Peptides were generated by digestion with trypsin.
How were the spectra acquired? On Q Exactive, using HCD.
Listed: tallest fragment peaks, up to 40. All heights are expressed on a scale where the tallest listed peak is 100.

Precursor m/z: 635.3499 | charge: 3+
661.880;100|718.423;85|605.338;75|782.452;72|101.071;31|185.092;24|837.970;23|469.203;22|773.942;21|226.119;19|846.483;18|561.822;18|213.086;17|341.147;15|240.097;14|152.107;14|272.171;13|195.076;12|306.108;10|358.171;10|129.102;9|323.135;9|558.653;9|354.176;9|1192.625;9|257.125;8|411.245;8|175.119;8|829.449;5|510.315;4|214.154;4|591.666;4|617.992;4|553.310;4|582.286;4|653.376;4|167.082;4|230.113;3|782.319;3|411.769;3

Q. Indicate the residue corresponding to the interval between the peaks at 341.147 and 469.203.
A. Gap: 128.056 | Match: glutamine (Q) | Residue mass: 128.059

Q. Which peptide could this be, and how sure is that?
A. DPQQIISGNEK(cr)VVRPR - 0.99

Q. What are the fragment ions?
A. 101.071 immonium Q | 175.119 y(1) | 185.092 a(2) | 195.076 b(2)-H2O | 213.086 b(2) | 226.119 PQ internal | 257.125 QQ internal | 272.171 y(2) | 323.135 b(3)-H2O | 341.147 b(3) | 354.176 PQQ internal | 411.245 y(3)-NH3 | 411.769 y(6)²⁺ | 469.203 b(4) | 510.315 y(4)-NH3 | 553.310 y(9)-NH3²⁺ | 561.822 y(9)²⁺ | 582.286 b(5) | 605.338 y(10)²⁺ | 661.880 y(11)²⁺ | 718.423 y(12)²⁺ | 773.942 y(13)-NH3²⁺ | 782.452 y(13)²⁺ | 837.970 y(14)-NH3²⁺ | 846.483 y(14)²⁺

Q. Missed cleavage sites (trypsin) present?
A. No.